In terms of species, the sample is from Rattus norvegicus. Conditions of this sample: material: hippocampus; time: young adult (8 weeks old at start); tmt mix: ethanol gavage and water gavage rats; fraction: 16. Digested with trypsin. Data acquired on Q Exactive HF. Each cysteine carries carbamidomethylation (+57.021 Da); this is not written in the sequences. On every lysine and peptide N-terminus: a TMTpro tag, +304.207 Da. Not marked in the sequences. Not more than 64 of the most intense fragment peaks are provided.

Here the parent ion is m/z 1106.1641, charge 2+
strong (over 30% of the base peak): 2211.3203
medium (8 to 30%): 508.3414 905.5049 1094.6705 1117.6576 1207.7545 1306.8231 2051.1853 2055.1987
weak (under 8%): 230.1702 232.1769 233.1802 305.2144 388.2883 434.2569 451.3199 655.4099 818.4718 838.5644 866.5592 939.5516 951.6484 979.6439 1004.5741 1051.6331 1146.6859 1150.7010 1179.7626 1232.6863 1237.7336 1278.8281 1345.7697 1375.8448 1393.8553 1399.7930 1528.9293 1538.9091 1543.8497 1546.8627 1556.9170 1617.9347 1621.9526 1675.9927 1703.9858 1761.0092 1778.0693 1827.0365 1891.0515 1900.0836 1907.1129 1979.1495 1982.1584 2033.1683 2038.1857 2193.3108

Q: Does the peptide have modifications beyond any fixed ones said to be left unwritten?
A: No, none.

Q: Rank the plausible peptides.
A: EKLDLVSYFGK
Estimated confidence: firm

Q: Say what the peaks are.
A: 451.32 y1, 508.34 y2, 655.41 y3, 818.47 y4, 905.50 y5, 1004.57 y6, 1117.66 y7, 1232.69 y8, 1345.77 y9, 1778.07 y10, 434.26 b1, 866.56 b2, 979.64 b3, 1094.67 b4, 1207.75 b5, 1306.82 b6, 1393.86 b7, 1556.92 b8, 1703.99 b9, 1761.01 b10, 1375.84 b7-H2O, 1538.91 b8-H2O, 838.56 a2, 951.65 a3, 1179.76 a5, 1278.83 a6, 1528.93 a8, 1675.99 a9, 2211.32 precursor, 305.21 whole tag

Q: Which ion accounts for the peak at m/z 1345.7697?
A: The ion observed at m/z 1345.7697 is y9. It represents the last 9 residues (LDLVSYFGK), charge 1+.

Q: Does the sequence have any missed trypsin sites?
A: missed=1; after K2.

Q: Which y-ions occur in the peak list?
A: y1, y2, y3, y4, y5, y6, y7, y8, y9 and y10.